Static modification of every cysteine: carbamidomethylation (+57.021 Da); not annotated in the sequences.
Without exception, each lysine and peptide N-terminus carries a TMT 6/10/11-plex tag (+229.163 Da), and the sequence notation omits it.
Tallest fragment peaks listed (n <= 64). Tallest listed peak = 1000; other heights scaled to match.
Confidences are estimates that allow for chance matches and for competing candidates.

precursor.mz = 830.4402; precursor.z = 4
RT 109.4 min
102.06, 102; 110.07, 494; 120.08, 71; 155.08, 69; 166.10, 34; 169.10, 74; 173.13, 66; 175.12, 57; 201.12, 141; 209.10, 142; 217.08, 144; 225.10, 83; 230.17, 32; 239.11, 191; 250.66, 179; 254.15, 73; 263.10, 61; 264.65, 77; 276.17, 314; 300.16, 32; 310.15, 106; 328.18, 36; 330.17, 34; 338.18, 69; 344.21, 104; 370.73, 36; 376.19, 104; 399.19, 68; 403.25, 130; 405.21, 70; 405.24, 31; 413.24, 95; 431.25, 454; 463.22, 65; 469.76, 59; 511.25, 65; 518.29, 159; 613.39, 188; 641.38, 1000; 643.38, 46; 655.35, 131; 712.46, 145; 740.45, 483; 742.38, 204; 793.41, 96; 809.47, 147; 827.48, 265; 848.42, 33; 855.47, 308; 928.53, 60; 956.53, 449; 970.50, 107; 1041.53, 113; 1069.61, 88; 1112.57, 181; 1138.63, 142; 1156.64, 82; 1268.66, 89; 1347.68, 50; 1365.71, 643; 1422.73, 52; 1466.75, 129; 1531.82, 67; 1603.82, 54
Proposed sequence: NSPLVSELSLFDIAHTPGVAADLSHIETR (99%)
Chemical formula: C144[13C]4H237N38[15N]O47 | Error: -4.3 ppm | Intensity explained: 92% | Protein match: Malate dehydrogenase (mdh2, Q7T334) | Location: 45-73 | Measured neutral mass: 3317.732 Da | Order not shown by the fragments: P3-L4, L10-D12, I13-A14, G18-V19
Matched peaks: y1+ 175.12; y2+ 276.17; y3+ 405.21; y4+ 518.29; y5+ 655.35; y5++ 328.18; y6+ 742.38; y7+ 855.47; y8+ 970.50; y9+ 1041.53; y10+ 1112.57; y12+ 1268.66; y13+ 1365.71; y14+ 1466.75; y15+ 1603.82; b1+ 344.21; b2+ 431.25; b4+ 641.38; b5+ 740.45; b6+ 827.48; b7+ 956.53; b8+ 1069.61; b9+ 1156.64; b12+ 1531.82; y15-H2O++ 793.41; b2-H2O+ 413.24; b6-H2O+ 809.47; b9-H2O+ 1138.63; a2+ 403.25; a4+ 613.39; a5+ 712.46; a7+ 928.53; internal PG 155.08; internal LS-CO 173.13; internal LS 201.12; internal AH 209.10; internal SE 217.08; internal SH 225.10; internal HT 239.11; internal PGV 254.15; internal FD 263.10; internal DIA 300.16; internal AHT 310.15; internal SEL 330.17; internal LSH 338.18; internal LFD 376.19; internal SLFD 463.22; internal PGVAAD 511.25; immonium E 102.06; immonium H 110.07; immonium F 120.08; tag ion 230.17

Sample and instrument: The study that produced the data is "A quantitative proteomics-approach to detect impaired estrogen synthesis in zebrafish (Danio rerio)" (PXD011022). The origin of the sample is Danio rerio. Conditions of this sample: material: liver; time: 21 days exposure. The enzyme used for digestion was trypsin. The mass spectrometer was Q Exactive.